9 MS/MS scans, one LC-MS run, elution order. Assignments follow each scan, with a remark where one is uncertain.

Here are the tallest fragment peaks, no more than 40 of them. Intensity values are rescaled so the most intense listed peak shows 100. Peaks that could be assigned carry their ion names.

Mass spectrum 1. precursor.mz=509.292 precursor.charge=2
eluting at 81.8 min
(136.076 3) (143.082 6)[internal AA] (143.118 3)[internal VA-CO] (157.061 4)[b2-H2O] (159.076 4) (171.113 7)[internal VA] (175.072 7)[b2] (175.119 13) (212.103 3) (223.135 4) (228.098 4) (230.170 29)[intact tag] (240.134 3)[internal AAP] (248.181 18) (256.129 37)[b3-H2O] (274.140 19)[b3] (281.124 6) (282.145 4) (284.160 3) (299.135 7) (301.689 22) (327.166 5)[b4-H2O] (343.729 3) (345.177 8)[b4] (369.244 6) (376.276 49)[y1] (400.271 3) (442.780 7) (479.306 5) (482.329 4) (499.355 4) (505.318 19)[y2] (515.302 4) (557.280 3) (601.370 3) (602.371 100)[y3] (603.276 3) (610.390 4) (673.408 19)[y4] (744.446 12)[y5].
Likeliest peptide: SSVAAPEK[+229.1629]
Certainty: confident, 99%
Calculated monoisotopic mass: 1016.5705 Da
Explained intensity: 70%
Stretches of unproven order: none

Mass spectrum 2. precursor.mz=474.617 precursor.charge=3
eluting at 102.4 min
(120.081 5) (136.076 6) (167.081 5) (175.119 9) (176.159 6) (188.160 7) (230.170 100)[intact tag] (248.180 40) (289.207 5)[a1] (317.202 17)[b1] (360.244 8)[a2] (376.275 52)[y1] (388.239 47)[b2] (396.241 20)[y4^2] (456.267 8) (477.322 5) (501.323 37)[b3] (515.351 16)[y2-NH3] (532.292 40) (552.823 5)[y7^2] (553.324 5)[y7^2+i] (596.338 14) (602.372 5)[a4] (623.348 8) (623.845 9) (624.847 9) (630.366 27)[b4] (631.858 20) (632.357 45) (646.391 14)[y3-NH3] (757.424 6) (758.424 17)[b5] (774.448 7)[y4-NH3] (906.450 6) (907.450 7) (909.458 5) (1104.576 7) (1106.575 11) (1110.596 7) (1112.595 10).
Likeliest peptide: [+229.1629]-SALEQMRK[+229.1629] with an M+1 precursor
Certainty: confident, 99%
Calculated monoisotopic mass: 1419.8274 Da
Explained intensity: 56%
Stretches of unproven order: M6-R7

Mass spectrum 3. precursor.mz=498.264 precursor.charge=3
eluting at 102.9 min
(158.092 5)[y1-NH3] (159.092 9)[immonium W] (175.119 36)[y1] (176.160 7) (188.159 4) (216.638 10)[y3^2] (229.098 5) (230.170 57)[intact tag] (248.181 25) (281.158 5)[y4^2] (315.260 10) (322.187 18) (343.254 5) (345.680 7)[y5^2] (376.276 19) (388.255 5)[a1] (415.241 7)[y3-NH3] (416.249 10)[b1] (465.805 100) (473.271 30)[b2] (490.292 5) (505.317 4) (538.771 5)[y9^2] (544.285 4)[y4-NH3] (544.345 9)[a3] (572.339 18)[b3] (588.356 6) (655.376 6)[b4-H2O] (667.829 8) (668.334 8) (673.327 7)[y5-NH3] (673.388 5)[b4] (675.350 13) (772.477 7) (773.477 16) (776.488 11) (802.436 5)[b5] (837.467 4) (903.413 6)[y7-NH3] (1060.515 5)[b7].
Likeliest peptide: [+229.1629]-WGVTEEETRR with an M+1 precursor
Certainty: confident, 99%
Calculated monoisotopic mass: 1490.7680 Da
Explained intensity: 48%
Stretches of unproven order: T8-R9

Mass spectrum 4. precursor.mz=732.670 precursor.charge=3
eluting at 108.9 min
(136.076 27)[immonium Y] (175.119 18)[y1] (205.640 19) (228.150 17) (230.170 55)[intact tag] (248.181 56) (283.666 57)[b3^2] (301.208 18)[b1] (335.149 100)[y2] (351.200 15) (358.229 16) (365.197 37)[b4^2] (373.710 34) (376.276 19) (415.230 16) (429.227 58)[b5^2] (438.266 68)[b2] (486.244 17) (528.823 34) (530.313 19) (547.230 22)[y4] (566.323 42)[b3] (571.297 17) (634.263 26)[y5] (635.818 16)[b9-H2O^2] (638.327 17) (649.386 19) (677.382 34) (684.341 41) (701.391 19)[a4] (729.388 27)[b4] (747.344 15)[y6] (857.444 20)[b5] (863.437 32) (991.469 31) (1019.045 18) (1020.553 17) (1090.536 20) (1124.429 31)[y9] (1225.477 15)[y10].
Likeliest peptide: [+229.1629]-AHQYQITGC[+57.0215]C[+57.0215]LSPDC[+57.0215]R with an M+1 precursor
Certainty: confident, 99%
Calculated monoisotopic mass: 2193.9921 Da
Explained intensity: 57%
Stretches of unproven order: G8-C10, P13-D14

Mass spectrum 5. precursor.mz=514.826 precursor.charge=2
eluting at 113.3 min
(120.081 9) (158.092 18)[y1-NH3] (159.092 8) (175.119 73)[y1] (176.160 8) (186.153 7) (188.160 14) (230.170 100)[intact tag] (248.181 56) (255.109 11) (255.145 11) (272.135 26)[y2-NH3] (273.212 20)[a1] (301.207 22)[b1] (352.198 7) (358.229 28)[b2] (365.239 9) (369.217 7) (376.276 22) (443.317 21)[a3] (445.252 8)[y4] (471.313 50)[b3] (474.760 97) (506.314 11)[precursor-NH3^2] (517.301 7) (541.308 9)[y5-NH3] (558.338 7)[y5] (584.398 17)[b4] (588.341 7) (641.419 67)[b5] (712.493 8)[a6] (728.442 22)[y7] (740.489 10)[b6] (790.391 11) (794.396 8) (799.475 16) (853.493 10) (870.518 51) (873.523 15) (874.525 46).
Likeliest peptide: [+229.1629]-AGIIGVNR
Certainty: confident, 99%
Calculated monoisotopic mass: 1027.6341 Da
Explained intensity: 54%
Stretches of unproven order: none

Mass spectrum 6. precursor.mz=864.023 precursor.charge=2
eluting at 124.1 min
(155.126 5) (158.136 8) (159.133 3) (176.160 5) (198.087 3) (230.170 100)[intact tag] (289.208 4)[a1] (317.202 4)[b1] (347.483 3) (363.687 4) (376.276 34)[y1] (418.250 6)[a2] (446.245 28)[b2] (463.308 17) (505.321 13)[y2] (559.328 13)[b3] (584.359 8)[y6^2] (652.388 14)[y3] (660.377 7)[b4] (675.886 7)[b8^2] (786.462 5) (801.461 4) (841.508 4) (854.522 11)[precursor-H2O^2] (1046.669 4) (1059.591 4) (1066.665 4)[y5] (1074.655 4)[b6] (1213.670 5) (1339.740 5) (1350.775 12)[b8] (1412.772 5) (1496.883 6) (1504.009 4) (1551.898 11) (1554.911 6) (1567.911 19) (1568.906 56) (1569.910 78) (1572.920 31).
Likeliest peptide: [+229.1629]-SELTGK[+229.1629]FEK[+229.1629] with an M+1 precursor
Certainty: confident, 99%
Calculated monoisotopic mass: 1725.0281 Da
Explained intensity: 48%
Stretches of unproven order: G5-K6

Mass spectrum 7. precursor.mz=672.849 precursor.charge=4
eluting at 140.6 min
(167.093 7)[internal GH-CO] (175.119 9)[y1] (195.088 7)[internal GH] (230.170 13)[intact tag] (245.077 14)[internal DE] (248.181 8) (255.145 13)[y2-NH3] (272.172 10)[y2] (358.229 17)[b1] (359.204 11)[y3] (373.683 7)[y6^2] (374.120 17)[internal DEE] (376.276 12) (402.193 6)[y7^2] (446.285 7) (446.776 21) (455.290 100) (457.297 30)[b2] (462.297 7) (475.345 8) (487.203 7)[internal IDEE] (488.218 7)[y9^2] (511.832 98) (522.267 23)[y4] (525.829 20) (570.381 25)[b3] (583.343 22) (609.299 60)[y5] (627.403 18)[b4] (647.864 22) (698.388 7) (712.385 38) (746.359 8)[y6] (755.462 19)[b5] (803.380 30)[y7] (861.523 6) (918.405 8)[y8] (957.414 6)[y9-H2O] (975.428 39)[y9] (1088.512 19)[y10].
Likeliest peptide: [+229.1629]-QVLGQM[+15.9949]VIDEELLGDGHSYSPR
Certainty: probable, 90%
Calculated monoisotopic mass: 2687.3428 Da
Explained intensity: 53%
Stretches of unproven order: M6-L12

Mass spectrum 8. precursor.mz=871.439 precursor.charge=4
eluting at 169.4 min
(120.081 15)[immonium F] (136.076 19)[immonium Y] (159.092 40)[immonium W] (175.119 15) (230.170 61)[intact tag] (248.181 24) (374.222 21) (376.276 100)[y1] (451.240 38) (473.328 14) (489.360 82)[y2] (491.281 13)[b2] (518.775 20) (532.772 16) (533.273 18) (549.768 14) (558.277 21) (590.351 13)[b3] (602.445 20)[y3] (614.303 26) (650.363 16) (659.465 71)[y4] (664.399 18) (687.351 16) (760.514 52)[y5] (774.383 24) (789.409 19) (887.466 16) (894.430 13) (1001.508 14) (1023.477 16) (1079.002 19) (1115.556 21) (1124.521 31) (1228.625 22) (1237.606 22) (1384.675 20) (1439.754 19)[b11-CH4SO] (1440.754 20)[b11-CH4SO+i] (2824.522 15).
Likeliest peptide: [+229.1629]-FNVGM[+15.9949]NGYYIVHYEDDGWDSLTGLLK[+229.1629] with an M+2 precursor
Certainty: likely, 70%
Not ruled out: [+229.1629]-FNVGM[+15.9949]N[+0.9840]GYYIVHYEDDGWDSLTGLLK[+229.1629] with an M+1 precursor (unlikely, 10%); [+229.1629]-FNVGMNGYYIVHYEDDGW[+15.9949]DSLTGLLK[+229.1629] with an M+2 precursor (unlikely, 10%)

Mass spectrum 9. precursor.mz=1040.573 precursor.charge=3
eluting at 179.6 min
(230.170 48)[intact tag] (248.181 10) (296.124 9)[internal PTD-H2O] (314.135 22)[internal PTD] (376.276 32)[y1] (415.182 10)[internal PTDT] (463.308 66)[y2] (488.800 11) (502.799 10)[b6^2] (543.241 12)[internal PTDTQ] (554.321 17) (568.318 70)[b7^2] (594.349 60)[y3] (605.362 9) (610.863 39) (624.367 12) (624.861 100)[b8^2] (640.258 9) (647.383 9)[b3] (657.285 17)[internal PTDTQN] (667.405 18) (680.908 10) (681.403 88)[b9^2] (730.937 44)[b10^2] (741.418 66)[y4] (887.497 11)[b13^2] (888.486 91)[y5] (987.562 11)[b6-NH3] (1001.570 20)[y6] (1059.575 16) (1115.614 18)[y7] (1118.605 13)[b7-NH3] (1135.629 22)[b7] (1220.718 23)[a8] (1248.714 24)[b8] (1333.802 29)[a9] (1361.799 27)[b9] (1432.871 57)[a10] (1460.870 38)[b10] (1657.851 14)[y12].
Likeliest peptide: [+229.1629]-FNRPFLMIIVPTDTQNIFFMSK[+229.1629] with an M+2 precursor
Certainty: confident, 98%
Calculated monoisotopic mass: 3116.6961 Da
Explained intensity: 88%
Stretches of unproven order: F1-R3, P4-L6, P11-D13, T14-Q15

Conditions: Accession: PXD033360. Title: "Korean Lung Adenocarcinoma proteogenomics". Sample species: Homo sapiens. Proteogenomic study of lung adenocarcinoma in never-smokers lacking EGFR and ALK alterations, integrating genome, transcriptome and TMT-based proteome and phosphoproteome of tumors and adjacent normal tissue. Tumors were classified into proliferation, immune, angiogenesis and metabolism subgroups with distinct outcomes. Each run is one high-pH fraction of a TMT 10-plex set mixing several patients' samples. The sample: material: lung tissue; clinical group: never-smoker lung adenocarcinoma without EGFR or ALK alteration; extract: tryptic peptides, high-pH reversed-phase fraction, global proteome; fraction: 10. Protein digestion was performed with trypsin. The measurements used Q Exactive as the mass spectrometer and HCD for fragmentation.